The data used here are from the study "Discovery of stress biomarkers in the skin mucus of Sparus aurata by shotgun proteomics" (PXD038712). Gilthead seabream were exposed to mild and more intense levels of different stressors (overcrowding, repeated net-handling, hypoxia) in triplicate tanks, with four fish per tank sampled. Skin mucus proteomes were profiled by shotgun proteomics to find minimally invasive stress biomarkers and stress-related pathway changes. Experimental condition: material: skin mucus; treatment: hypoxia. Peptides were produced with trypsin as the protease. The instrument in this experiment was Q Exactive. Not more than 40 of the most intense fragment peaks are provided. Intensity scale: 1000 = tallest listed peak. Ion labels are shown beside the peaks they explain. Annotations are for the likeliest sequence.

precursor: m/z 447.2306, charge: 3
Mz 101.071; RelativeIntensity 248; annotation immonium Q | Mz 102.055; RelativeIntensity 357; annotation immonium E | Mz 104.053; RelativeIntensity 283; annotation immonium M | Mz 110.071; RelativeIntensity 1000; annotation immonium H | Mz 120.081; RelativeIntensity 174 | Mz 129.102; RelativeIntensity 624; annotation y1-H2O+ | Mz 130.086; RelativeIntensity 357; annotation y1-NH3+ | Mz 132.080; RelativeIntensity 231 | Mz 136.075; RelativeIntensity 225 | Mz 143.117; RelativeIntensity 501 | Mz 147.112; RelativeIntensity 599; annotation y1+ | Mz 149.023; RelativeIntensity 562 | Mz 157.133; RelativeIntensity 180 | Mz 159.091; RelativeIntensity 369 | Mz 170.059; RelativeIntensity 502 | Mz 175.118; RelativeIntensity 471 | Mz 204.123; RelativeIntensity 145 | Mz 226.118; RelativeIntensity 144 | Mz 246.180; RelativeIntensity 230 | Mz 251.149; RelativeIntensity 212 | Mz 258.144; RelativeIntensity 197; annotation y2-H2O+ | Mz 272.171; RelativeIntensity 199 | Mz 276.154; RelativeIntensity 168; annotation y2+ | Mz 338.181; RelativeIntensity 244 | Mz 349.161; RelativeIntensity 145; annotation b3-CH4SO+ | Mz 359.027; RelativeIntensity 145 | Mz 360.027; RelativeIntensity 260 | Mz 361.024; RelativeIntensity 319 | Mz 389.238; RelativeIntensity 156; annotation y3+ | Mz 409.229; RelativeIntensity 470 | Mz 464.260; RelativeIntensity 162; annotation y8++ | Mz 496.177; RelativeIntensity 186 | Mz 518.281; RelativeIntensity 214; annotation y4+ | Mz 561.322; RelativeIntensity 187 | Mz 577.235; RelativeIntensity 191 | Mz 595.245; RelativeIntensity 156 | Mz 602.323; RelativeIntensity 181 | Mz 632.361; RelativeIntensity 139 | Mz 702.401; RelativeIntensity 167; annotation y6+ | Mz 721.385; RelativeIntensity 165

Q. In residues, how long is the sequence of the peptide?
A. The peptide has 11 residues.

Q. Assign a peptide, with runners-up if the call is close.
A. M[+15.9949]QHPQALEIEK
How sure: good, 90%

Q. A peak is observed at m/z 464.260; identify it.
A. m/z 464.260, ion y8++, the last 8 residues (PQALEIEK), charge 2+.

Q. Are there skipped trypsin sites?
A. Zero missed sites.

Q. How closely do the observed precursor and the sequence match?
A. We calculate m/z 447.2273, so the error is +7.3 ppm.

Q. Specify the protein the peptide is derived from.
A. Envoplakin-like (LOC115575925, A0A671U1W8), residues 130 to 140.